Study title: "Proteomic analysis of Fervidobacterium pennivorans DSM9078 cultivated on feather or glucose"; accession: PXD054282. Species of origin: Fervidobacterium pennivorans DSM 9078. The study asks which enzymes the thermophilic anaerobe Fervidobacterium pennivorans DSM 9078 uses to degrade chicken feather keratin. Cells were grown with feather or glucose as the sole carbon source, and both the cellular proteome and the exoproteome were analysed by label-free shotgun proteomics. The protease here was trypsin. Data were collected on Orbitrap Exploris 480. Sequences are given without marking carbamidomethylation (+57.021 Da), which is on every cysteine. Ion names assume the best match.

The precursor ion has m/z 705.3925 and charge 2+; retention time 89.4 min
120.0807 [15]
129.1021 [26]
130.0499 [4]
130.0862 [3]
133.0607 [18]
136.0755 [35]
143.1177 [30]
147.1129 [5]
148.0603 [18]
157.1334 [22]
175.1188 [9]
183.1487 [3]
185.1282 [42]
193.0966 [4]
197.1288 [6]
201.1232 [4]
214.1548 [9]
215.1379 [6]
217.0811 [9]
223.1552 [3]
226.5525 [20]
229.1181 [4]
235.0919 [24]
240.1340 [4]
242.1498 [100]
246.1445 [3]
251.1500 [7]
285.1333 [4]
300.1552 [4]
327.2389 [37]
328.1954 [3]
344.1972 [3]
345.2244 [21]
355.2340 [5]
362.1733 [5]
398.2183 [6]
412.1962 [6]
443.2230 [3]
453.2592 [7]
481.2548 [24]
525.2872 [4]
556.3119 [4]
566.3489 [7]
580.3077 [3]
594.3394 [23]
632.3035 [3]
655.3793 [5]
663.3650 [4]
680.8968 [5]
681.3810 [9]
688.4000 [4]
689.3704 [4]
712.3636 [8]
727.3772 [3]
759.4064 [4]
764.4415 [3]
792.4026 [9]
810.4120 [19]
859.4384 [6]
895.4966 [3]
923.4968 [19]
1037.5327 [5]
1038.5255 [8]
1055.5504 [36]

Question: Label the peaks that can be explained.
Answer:
133.0607,y1 +N
246.1445,y2 +L
712.3636,y6
859.4384,y7 +F
1055.5504,y9 +PV
185.1282,b2 +IA
242.1498,b3 +G
355.2340,b4 +I
229.1181,y2-NH3
1037.5327,y9-H2O
1038.5255,y9-NH3
157.1334,a2
214.1548,a3
327.2389,a4
344.1972,internal PVF
398.2183,internal FHI
481.2548,internal PVFH
594.3394,internal PVFHI
120.0807,Imm-F

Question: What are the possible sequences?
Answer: IAGIPVFHISELN
Probability: 0.99

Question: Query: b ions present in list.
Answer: b2, b3 and b4.

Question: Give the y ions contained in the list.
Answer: y1, y2, y6, y7 and y9.

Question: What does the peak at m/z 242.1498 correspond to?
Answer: m/z: 242.1498 | Ion: b3 | Description: the first 3 residues (IAG), charge 1+

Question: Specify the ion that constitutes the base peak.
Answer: The ion b3 gives the peak at m/z 242.1498; it corresponds to the first 3 residues (IAG), charge 1+.